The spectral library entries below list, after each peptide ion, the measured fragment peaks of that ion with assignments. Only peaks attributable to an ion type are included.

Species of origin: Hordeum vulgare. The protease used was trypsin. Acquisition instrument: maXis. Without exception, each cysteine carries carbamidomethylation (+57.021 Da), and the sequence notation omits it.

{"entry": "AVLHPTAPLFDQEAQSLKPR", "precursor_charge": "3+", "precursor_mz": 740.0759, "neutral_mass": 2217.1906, "mzs": [272.172, 300.696, 393.263, 394.229, 400.267, 403.248, 421.258, 455.759, 473.238, 513.353, 528.794, 577.309, 600.385, 619.355, 690.396, 711.415, 728.442, 799.482, 899.486, 900.533, 928.514, 1056.580], "intensities": [212, 39, 430, 66, 270, 33, 999, 37, 76, 118, 49, 49, 225, 60, 146, 37, 179, 238, 101, 151, 44, 32], "label": ["y2", "y5++", "a4", "b8++", "y3", "b4-H2O", "b4", "y8-H2O++", "int PLFD", "y4", "y9++", "y10-H2O++", "y5", "b6", "b7", "y6-NH3", "y6", "y7", "y16++", "b9", "y8", "y9"]}
How sure: confident

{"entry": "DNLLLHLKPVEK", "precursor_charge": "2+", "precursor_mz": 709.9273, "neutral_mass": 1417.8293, "mzs": [258.147, 276.156, 315.168, 325.152, 326.173, 341.220, 343.164, 364.235, 375.229, 379.246, 428.252, 439.221, 454.269, 456.247, 472.279, 492.333, 541.335, 552.309, 569.330, 582.366, 600.374, 678.399, 689.362, 706.388, 713.460, 791.484, 819.477, 850.520, 947.571, 963.606], "intensities": [63, 140, 178, 52, 61, 122, 861, 129, 49, 88, 56, 96, 69, 653, 999, 109, 45, 43, 262, 92, 318, 57, 57, 255, 243, 40, 182, 465, 174, 258], "label": ["y2-H2O", "y2", "a3", "b3-H2O", "int PVE", "int NLL", "b3", "int LLH", "y3", "int HLK", "a4", "b4-NH3", "y4-H2O", "b4", "y4", "int LHLK", "a5", "b5-NH3", "b5", "y5-H2O", "y5", "a6", "b6-NH3", "b6", "y6", "a7", "b7", "y7", "b8", "y8"]}
How sure: confident

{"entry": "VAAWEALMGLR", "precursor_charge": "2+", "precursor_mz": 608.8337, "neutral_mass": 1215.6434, "mzs": [288.205, 302.152, 314.172, 329.161, 345.227, 387.166, 458.203, 476.267, 550.298, 557.270, 589.350, 660.390, 789.434, 975.512, 1046.548], "intensities": [253, 132, 112, 186, 414, 170, 150, 584, 175, 173, 465, 838, 999, 302, 230], "label": ["y2", "int LMG", "int EAL", "int AAW", "y3", "int AWE", "int AAWE", "y4", "y10-H2O++", "b5", "y5", "y6", "y7", "y8", "y9"]}
How sure: confident

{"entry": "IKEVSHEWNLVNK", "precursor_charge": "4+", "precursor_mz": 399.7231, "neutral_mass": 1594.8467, "mzs": [261.157, 324.168, 354.144, 360.227, 371.231, 442.305, 453.214, 470.300, 473.311, 567.233, 823.428], "intensities": [744, 107, 316, 999, 302, 96, 187, 74, 212, 149, 102], "label": ["y2", "int VSH", "int SHE", "y3", "b3", "a4", "int EVSH", "b4", "y4", "int HEWN", "b7"]}
How sure: confident

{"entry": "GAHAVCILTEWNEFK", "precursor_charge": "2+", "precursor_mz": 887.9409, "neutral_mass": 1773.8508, "mzs": [248.116, 266.127, 294.183, 309.168, 319.152, 337.164, 408.237, 423.225, 436.232, 537.271, 596.265, 709.354, 723.352, 822.434, 852.392, 923.471, 953.445], "intensities": [30, 433, 204, 172, 56, 684, 120, 177, 999, 173, 176, 288, 156, 196, 111, 40, 114], "label": ["b3-H2O", "b3", "y2", "a4", "b4-H2O", "b4", "a5", "y3", "b5", "y4", "b6", "b7", "y5", "b8", "y6", "b9", "y7"]}
How sure: confident

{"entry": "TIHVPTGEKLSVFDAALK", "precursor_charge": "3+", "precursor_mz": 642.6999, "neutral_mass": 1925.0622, "mzs": [263.103, 334.190, 352.199, 385.173, 402.273, 423.273, 451.269, 482.270, 513.269, 517.301, 571.320, 626.351, 646.359, 664.368, 763.439, 835.438, 850.470, 963.549], "intensities": [29, 115, 999, 103, 281, 123, 727, 35, 82, 52, 67, 52, 34, 191, 170, 135, 260, 95], "label": ["int FD", "b3-H2O", "b3", "int PTGE", "y4", "a4", "b4", "b9++", "int PTGEK", "y5", "y16+++", "int PTGEKL", "y6-H2O", "y6", "y7", "b8", "y8", "y9"]}
How sure: confident